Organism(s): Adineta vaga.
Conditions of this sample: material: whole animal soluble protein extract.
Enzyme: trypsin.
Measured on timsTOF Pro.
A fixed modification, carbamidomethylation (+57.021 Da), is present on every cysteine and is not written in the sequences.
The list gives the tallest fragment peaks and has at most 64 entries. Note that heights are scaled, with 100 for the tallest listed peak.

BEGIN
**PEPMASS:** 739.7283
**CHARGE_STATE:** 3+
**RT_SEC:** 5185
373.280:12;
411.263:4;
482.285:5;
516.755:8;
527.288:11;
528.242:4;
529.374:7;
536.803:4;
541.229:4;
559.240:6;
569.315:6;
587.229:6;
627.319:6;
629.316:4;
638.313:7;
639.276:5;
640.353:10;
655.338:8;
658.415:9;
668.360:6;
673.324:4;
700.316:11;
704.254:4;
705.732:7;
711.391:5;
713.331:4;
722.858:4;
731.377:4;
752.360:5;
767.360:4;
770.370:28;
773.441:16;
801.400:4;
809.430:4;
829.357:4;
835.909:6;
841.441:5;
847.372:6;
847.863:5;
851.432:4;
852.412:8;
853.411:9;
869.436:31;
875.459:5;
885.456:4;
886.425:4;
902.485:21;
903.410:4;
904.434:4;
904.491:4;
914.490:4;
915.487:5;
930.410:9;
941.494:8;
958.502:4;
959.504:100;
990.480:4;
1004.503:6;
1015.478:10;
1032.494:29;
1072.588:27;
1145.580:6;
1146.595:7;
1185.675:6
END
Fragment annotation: 373.280 = y3; 527.288 = b5; 529.374 = y5; 536.803 = y10^2; 638.313 = b6-NH3; 655.338 = b6; 658.415 = y6; 752.360 = b7-H2O; 770.370 = b7; 773.441 = y7; 841.441 = a8; 851.432 = b8-H2O; 852.412 = b8-NH3; 869.436 = b8; 885.456 = y8-NH3; 902.485 = y8; 941.494 = y9-H2O; 959.504 = y9; 1004.503 = a9; 1015.478 = b9-NH3; 1032.494 = b9; 1072.588 = y10; 1145.580 = b10; 1185.675 = y11
Best candidate: LENGIQDVYILGEDEGVILK
Assignment confidence: low, 50%
Runners-up: LENGIQDVYILGEDEGVIIK [low, 50%]
I/L variants: identical fragment masses.
Neutral mass: 2216.163 Da